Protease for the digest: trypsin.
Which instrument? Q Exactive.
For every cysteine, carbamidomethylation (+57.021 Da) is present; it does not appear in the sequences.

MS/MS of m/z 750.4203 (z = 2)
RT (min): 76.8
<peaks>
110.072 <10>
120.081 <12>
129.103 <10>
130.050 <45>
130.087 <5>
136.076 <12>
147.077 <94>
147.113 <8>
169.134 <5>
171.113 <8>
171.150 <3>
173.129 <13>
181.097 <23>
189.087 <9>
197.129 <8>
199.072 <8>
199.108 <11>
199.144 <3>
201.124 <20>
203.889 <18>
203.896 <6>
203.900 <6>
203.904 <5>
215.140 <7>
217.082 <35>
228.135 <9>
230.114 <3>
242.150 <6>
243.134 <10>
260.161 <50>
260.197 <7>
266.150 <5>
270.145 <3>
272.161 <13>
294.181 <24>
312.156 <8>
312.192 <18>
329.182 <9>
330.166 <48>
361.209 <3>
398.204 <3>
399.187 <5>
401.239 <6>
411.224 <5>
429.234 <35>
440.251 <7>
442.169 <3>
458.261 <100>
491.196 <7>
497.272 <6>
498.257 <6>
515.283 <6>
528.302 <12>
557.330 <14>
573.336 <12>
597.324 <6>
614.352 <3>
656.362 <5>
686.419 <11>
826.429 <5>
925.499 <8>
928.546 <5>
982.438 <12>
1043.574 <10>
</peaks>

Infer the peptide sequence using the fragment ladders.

Given a precursor m/z of 750.4203 and a charge of 2+, the neutral mass equals 1498.826 Da.

In the y series, reading runs from the C-terminus and begins at water plus a proton (19.018):
y1 147.077: +128.059 = Q
y2 260.161: +113.084 = L/I
y3 361.209: +101.048 = T
y4 458.261: +97.052 = P
y5 557.330: +99.069 = V
Step from the last y ion to MH+: 942.50 = a gap, left open

b series, reading in from the N-terminus, initial value a proton (1.007):
b2 217.082: +216.075 = a gap that fits D + T, or E + S (order open)
b3 330.166: +113.084 = L/I
b4 429.234: +99.068 = V
b5 528.302: +99.068 = V
b6 656.362: +128.060 = Q

b 656.362 plus y 557.330 differs from the neutral mass plus two protons by 287.15 = a gap that fits M + R (order open)

The steps fix (216.075 Da)LVVQ(287.15 Da)VPTLQ, where a mass stands for residues that they leave open. L stands for leucine or isoleucine, which have the same mass.

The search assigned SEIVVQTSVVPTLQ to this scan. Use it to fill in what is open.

SE weighs 216.075, for the gap of 216.075.
TSV weighs 287.148, for the gap of 287.15.
Peptide mass: 1498.824 Da (calculated).

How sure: 0.99
What each peak is: {"130.050": "y1-NH3", "147.077": "y1", "169.134": "int VP-CO", "171.113": "int PT-CO", "171.150": "int VV-CO", "181.097": "int PT-H2O", "189.087": "a2", "197.129": "int VP", "199.072": "b2-H2O", "199.108": "int PT", "199.144": "int VV", "215.140": "int TL", "217.082": "b2", "228.135": "int VQ", "230.114": "int QT", "242.150": "y2-H2O", "243.134": "y2-NH3", "260.161": "y2", "294.181": "int PTL-H2O", "312.156": "b3-H2O", "312.192": "int PTL", "329.182": "int VQT", "330.166": "b3", "361.209": "y3", "401.239": "a4", "411.224": "b4-H2O", "429.234": "b4", "440.251": "y4-H2O", "458.261": "y4", "528.302": "b5", "557.330": "y5", "656.362": "b6", "826.429": "b8-H2O", "925.499": "b9-H2O"}